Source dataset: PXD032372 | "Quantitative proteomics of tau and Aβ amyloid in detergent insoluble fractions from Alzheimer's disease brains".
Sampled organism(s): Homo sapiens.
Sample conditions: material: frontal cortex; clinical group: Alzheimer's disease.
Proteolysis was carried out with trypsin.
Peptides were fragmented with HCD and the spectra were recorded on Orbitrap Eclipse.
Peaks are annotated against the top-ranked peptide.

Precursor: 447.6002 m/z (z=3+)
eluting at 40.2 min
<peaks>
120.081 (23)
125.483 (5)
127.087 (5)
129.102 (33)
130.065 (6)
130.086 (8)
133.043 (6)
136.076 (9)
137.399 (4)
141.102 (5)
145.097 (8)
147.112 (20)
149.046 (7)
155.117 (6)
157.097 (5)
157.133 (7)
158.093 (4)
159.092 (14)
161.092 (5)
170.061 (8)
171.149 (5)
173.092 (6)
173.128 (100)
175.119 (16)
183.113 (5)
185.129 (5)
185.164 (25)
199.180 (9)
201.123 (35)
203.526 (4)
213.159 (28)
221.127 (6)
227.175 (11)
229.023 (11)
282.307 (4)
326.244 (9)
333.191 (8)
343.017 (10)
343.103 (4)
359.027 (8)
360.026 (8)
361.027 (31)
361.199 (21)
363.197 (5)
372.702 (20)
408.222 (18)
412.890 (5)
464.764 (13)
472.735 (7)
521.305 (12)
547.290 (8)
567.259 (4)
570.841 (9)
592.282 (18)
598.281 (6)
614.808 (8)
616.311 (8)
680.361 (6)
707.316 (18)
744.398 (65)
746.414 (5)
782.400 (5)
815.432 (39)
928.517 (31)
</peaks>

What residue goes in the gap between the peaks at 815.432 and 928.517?
Spacing 113.085 -> leucine or isoleucine (L/I), residue mass 113.084.

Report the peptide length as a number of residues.
Length: 12 residues.

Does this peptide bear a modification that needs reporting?
None.

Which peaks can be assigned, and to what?
| m/z | ion |
|---|---|
| 147.112 | y(1) |
| 744.398 | y(6) |
| 372.702 | y(6)++ |
| 815.432 | y(7) |
| 408.222 | y(7)++ |
| 928.517 | y(8) |
| 464.764 | y(8)++ |
| 521.305 | y(9)++ |
| 570.841 | y(10)++ |
| 201.123 | b(2) |
| 129.102 | y(1)-H2O |
| 130.086 | y(1)-NH3 |
| 183.113 | b(2)-H2O |
| 173.128 | a(2) |
| 157.133 | internal-LA-CO |
| 185.129 | internal-LA |
| 185.164 | internal-VL-CO |
| 199.180 | internal-LL-CO |
| 213.159 | internal-VL |
| 227.175 | internal-LL |
| 326.244 | internal-VLL |

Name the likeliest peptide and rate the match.
TVVLLAPSRQEK
P(correct): 99%

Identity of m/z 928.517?
Assignment for m/z 928.517: y(8), i.e. the last 8 residues (LAPSRQEK), charge 1+.

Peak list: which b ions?
b2.

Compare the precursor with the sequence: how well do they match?
Using the theoretical m/z of 447.6014, one obtains an error of -2.7 ppm.

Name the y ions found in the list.
y1, y6, y7, y8, y9 and y10.